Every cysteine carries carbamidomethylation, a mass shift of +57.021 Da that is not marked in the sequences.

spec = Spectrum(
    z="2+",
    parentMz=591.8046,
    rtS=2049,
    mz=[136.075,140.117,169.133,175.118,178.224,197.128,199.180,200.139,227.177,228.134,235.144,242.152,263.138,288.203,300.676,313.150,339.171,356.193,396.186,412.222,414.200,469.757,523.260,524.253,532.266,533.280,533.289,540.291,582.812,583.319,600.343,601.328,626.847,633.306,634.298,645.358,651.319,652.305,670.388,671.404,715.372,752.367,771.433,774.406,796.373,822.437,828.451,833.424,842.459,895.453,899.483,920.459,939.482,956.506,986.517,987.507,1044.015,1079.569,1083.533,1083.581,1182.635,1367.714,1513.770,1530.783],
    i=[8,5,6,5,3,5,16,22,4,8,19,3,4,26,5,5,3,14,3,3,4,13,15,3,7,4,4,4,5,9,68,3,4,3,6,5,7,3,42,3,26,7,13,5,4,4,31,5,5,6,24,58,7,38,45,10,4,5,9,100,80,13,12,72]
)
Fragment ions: 175.118 [y1], 532.266 [y4], 645.358 [y5], 833.424 [y7], 920.459 [y8], 1083.533 [y9], 263.138 [b2], 651.319 [b6], 235.144 [a2], 136.075 [Imm-Y]
Proposed peptide: VYSSTLLEDR
Certainty: 0.90
Other candidates: -
Formula: C51H83N13O19 | Theoretical neutral mass: 1181.5928 Da | Matched intensity: 13% | Backbone bonds with an ion: 6 of 9 | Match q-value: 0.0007 | Protein match: General vesicular transport factor p115 (p115, Q9W3N6) | Location: 34-43 | Species: Drosophila melanogaster | Precursor neutral mass: 1181.595 Da | Residues the ladder does not order: S4-T5, L7-D9
Likely also present: VPSGATPIGDLR [z=2] - 197.128 [b2], 288.203 [y2], 670.388 [y6], 771.433 [y7], 899.483 [y9], 986.517 [y10]

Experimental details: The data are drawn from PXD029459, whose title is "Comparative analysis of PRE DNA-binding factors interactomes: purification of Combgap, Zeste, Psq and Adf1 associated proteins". Organism: Drosophila melanogaster. Sample conditions: strain: S2 cells; material: nuclear extract; extract: immunoprecipitation eluate. enzyme=trypsin. The data come from Orbitrap Fusion Lumos.